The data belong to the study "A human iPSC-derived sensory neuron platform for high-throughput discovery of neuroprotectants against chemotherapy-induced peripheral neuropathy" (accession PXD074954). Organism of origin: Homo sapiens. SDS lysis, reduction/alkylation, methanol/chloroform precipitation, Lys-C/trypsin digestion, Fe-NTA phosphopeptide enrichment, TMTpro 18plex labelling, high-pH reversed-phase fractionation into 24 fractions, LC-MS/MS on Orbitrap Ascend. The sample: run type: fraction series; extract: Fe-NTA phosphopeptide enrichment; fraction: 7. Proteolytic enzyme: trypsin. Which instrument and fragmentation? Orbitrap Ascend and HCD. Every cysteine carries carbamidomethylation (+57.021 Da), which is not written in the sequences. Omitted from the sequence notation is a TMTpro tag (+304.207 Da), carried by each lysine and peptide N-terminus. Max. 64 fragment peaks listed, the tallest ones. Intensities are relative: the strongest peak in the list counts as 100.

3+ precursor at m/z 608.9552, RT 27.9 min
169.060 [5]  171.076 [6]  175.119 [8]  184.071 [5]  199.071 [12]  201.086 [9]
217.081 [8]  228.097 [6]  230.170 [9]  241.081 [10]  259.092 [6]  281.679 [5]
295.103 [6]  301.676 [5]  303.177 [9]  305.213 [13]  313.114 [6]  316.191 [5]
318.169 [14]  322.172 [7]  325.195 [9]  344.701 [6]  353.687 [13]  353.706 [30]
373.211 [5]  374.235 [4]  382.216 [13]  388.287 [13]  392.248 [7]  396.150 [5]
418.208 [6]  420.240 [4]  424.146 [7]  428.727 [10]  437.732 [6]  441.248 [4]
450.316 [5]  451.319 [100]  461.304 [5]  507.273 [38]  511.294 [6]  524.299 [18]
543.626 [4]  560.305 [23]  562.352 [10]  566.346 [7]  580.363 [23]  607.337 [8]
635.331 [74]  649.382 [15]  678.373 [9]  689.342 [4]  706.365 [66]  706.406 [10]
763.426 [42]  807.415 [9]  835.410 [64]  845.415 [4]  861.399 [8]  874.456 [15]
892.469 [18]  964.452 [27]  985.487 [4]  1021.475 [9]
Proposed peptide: SDQAEEGGS(ph)EK (almost certain, 99%)
Mods: phosphorylation on S9; Elemental formula: C59[13C]14H120N15[15N]4O32P; Error: +0.1 ppm; Explained intensity: 69%; Backbone bonds with an ion: 9 of 10; Organism: Homo sapiens
Ions assigned: 201.086 = int. AE; 241.081 = int. EE-H2O; 259.092 = int. EE; 281.679 = y_2-H2O^2; 305.213 = whole tag; 325.195 = y_3-H3PO4^2; 353.706 = y_4-H3PO4^2; 382.216 = y_5-H3PO4^2; 392.248 = b_1; 451.319 = y_1; 507.273 = b_2; 562.352 = y_2-H2O; 580.363 = y_2; 607.337 = a_3; 635.331 = b_3; 649.382 = y_3-H3PO4; 678.373 = a_4; 689.342 = b_4-NH3; 706.365 = b_4; 706.406 = y_4-H3PO4; 763.426 = y_5-H3PO4; 807.415 = a_5; 835.410 = b_5; 861.399 = y_5; 892.469 = y_6-H3PO4; 964.452 = b_6; 1021.475 = b_7